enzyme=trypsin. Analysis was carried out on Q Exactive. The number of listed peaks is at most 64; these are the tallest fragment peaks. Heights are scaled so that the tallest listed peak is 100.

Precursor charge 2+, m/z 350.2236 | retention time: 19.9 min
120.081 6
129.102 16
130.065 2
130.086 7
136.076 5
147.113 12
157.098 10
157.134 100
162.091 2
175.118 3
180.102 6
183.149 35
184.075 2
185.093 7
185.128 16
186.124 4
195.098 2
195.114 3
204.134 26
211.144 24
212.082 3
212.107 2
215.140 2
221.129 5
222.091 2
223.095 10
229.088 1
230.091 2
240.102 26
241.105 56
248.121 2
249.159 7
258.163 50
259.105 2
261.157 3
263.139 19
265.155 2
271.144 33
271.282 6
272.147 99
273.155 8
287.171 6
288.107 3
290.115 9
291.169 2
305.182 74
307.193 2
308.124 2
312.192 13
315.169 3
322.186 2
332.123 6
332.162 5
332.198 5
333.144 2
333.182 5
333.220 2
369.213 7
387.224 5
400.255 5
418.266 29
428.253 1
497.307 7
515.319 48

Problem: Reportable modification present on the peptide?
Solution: No, none.

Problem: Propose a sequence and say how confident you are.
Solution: ALPLTGK, probability 99%

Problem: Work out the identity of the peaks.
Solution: {"157.134": "a2", "305.182": "y3", "258.163": "y5^2", "515.319": "y5", "183.149": "internal LP-CO", "418.266": "y4", "204.134": "y2", "211.144": "internal LP", "129.102": "y1-H2O", "185.128": "b2", "312.192": "internal PLT", "147.113": "y1", "369.213": "internal PLTG", "130.086": "y1-NH3", "249.159": "y5-H2O^2", "497.307": "y5-H2O", "287.171": "y3-H2O", "400.255": "y4-H2O", "186.124": "y2-H2O", "215.140": "internal LT"}

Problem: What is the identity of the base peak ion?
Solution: It is a2 at m/z 157.134: the first 2 residues (AL), charge 1+, minus CO.